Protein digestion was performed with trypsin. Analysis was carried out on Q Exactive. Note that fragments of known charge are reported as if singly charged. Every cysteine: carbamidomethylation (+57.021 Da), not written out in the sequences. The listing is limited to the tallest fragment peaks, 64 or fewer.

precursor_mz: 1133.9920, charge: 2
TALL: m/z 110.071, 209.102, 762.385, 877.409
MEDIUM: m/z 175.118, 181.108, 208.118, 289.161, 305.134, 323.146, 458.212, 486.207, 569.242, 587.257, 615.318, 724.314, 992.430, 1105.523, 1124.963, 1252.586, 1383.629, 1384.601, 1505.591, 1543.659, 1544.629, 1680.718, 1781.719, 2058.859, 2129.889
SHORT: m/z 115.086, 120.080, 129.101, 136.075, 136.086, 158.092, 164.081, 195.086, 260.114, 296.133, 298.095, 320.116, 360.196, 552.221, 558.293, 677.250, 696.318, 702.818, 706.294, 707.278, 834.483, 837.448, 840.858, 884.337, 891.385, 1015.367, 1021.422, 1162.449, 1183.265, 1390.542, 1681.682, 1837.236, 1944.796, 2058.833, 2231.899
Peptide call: HANYTHCMFLDDFGPTAGGR, probability 0.99
Chemical formula: C98H139N29O30S2
Theoretical neutral mass: 2265.9684 Da
Mass error: +0.5 ppm
Intensity explained: 86%
Cleavages seen: 17 of 19
Observed mass: 2265.969 Da
Assigned peaks: 110.071 (imm(H)), 120.080 (imm(F)), 136.075 (imm(Y)), 158.092 (y1-NH3), 175.118 (y1), 181.108 (a2), 209.102 (b2), 289.161 (y3), 298.095 (internal HC), 305.134 (b3-H2O), 323.146 (b3), 360.196 (y4), 458.212 (a4), 486.207 (b4), 558.293 (y6), 569.242 (b5-H2O), 587.257 (b5), 615.318 (y7), 696.318 (a6), 706.294 (b6-H2O), 707.278 (b6-NH3), 724.314 (b6), 762.385 (y8), 840.858 (y15²⁺), 877.409 (y9), 884.337 (b7), 891.385 (y16²⁺), 992.430 (y10), 1015.367 (b8), 1021.422 (y18-NH3²⁺), 1105.523 (y11), 1124.963 (prec-H2O²⁺), 1162.449 (b9), 1252.586 (y12), 1383.629 (y13), 1390.542 (b11), 1505.591 (b12), 1543.659 (y14), 1680.718 (y15), 1944.796 (y17), 2058.859 (y18), 2129.889 (y19)